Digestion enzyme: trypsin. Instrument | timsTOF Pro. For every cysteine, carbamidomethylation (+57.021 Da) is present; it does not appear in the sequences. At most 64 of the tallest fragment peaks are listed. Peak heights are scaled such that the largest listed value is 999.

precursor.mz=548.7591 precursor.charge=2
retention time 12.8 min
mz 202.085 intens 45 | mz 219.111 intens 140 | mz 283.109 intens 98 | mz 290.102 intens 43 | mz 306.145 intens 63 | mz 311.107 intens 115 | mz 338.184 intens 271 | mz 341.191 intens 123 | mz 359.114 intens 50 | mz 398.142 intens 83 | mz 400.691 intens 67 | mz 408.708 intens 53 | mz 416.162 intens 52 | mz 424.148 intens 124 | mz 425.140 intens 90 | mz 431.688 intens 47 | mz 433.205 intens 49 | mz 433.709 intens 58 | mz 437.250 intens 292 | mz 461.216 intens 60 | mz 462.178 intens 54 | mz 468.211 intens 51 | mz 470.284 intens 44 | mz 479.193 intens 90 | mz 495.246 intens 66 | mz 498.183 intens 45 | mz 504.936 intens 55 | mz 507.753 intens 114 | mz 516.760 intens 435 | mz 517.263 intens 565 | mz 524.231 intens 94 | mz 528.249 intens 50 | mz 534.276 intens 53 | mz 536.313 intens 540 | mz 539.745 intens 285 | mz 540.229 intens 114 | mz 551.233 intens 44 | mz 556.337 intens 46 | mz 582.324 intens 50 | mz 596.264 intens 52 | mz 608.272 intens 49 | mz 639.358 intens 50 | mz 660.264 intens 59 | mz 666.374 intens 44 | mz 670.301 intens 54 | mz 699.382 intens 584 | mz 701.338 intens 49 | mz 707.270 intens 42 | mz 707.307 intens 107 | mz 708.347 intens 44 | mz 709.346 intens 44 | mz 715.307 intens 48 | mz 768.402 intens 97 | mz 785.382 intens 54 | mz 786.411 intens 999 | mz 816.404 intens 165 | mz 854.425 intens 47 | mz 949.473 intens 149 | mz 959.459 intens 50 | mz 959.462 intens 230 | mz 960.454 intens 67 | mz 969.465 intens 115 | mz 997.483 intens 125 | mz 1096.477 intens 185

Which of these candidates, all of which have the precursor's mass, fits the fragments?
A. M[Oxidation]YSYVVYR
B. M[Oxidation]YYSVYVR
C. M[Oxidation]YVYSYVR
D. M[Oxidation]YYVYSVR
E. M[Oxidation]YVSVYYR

Candidate A, M[Oxidation]YSYVVYR. The matched b and y ions number 9 for A, 6 for B, 5 for C, 3 for D and 5 for E.

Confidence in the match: 0.99
Fragment annotation: 283.109 a2, 311.107 b2, 338.184 y2, 398.142 b3, 437.250 y3, 516.760 precursor-CH4SO++, 536.313 y4, 539.745 precursor-H2O++, 660.264 b5, 699.382 y5, 768.402 y6-H2O, 786.411 y6, 949.473 y7